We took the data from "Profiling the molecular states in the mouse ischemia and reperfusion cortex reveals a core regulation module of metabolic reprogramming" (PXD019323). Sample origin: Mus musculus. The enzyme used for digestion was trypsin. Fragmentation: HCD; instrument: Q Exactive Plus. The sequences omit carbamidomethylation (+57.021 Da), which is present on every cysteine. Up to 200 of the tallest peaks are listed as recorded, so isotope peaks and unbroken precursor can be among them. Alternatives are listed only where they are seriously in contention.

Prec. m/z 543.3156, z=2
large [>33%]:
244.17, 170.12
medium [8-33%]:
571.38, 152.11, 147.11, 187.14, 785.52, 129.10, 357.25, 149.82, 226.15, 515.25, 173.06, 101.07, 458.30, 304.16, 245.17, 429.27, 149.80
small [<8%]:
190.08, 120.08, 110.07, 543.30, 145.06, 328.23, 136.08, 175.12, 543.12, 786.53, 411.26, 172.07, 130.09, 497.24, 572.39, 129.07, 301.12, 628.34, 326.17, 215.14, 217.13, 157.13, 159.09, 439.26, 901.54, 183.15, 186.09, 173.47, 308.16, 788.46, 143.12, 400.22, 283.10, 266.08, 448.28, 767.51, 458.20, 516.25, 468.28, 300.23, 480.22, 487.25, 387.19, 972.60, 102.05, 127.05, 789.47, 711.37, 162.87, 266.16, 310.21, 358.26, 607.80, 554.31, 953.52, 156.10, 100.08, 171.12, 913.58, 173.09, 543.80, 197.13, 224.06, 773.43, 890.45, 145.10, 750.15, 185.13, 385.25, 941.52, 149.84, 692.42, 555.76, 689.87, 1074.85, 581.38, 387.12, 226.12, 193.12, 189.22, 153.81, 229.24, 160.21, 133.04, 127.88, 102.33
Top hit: DGQK(hib)LTLPK
Probability: 90%
Modified residues: hydroxyisobutyrylation on K4
Chemical formula: C48H84N12O16
Calculated monoisotopic mass: 1084.6128 Da
Matched intensity: 50%
Bond coverage: 7 of 8
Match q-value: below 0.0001
Taxon: Mus musculus
Order not shown by the fragments: D1-G2
Explained peaks: 147.11 y1+ +K, 244.17 y2+ +P, 357.25 y3+ +L, 458.30 y4+ +T, 571.38 y5+ +L, 785.52 y6+ +K(hib), 913.58 y7+ +Q, 173.06 b2+ +DG, 301.12 b3+ +Q, 515.25 b4+ +K(hib), 628.34 b5+ +L, 129.10 y1-H2O+, 130.09 y1-NH3+, 226.15 y2-H2O+, 767.51 y6-H2O+, 448.28 y7-H2O++, 283.10 b3-H2O+, 497.24 b4-H2O+, 711.37 b6-H2O+, 145.06 a2+, 487.25 a4+, 310.21 LTL-H2O internal, 328.23 LTL internal, 400.22 GQK(hib) internal, 429.27 K(hib)LT internal, 101.07 imm(Q), 245.17 y2+ 13C, 358.26 y3+ 13C, 516.25 b4+ 13C, 572.39 y5+ 13C, 786.53 y6+ 13C